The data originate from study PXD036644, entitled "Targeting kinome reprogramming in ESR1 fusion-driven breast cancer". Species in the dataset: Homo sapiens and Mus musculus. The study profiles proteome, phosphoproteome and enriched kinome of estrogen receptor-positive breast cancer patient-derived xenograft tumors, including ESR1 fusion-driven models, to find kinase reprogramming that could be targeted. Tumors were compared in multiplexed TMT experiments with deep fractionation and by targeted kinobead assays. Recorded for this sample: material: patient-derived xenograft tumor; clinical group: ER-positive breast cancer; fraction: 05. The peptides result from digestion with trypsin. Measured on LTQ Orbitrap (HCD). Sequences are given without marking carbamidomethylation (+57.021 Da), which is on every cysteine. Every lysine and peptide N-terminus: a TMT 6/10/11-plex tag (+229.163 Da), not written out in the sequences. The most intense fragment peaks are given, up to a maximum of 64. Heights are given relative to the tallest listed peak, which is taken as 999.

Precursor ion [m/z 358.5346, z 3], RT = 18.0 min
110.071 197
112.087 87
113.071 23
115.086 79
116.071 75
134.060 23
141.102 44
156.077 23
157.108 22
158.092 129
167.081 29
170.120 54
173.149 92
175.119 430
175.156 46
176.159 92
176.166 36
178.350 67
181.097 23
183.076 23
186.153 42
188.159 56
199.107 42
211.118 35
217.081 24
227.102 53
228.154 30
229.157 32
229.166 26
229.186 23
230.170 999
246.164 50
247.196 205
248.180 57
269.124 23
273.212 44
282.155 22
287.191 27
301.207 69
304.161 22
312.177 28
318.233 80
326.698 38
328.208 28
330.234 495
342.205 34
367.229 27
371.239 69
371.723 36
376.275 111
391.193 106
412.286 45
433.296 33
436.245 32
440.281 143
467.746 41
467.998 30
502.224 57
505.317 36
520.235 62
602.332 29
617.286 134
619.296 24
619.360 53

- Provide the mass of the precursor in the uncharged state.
  Neutral mass = 3 × (m/z − 1.00728) = 1072.582 Da.

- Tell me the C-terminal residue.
  The residue is arginine (R).

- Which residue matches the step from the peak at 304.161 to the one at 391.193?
  Gap: 87.032 | Match: serine (S) | Residue mass: 87.032

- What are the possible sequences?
  ARPESER
Probability correct: 99%
Other candidates: none

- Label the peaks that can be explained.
  tag ion (230.170); y1+ (175.119); b2-NH3+ (440.281); y5+ (617.286); y1-NH3+ (158.092); y3+ (391.193); imm. R-NH3 (112.087); b1+ (301.207); y4+ (520.235); y4-H2O+ (502.224); a1+ (273.212); b4++ (342.205); b2++ (229.157); y2+ (304.161); y1-H2O+ (157.108)

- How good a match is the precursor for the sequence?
  From the calculated m/z, 358.5349, an error of -0.8 ppm follows.

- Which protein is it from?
  DDB1- and CUL4-associated factor 6 (DCAF6, Q58WW2, Homo sapiens), residues 323 to 329; number of other genes with the same peptide: 1.